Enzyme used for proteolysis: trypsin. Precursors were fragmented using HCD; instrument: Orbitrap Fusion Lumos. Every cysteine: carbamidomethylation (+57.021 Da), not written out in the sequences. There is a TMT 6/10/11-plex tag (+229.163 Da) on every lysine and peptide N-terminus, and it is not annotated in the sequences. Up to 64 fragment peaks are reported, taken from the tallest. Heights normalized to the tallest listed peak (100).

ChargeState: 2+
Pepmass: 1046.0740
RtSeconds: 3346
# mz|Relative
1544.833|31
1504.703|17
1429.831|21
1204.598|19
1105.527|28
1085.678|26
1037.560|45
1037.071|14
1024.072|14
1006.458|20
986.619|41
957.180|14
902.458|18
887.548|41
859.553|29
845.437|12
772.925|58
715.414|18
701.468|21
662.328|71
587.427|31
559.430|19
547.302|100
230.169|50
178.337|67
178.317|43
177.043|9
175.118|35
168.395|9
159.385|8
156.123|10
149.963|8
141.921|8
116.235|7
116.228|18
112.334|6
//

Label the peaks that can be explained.
| m/z | ion |
|---|---|
| 175.118 | y1 +R |
| 547.302 | y4 +MQI |
| 662.328 | y5 +D |
| 1006.458 | y9 |
| 1105.527 | y10 +V |
| 1204.598 | y11 +V |
| 1504.703 | y13 +NW |
| 587.427 | b1 +K |
| 701.468 | b2 +N |
| 887.548 | b3 +W |
| 986.619 | b4 +V |
| 1085.678 | b5 +V |
| 1429.831 | b9 |
| 715.414 | b9^2 |
| 1544.833 | b10 +D |
| 772.925 | b10^2 |
| 559.430 | a1 |
| 859.553 | a3 |
| 1037.071 | p-18^2 |
| 1037.560 | p-17^2 |
| 230.169 | cleaved tag |

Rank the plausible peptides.
KNWVVTGADDMQIR
Match confidence: 0.99
Other contenders: none

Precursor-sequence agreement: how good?
Taking 1046.0747 as the calculated m/z, the error equals -0.7 ppm.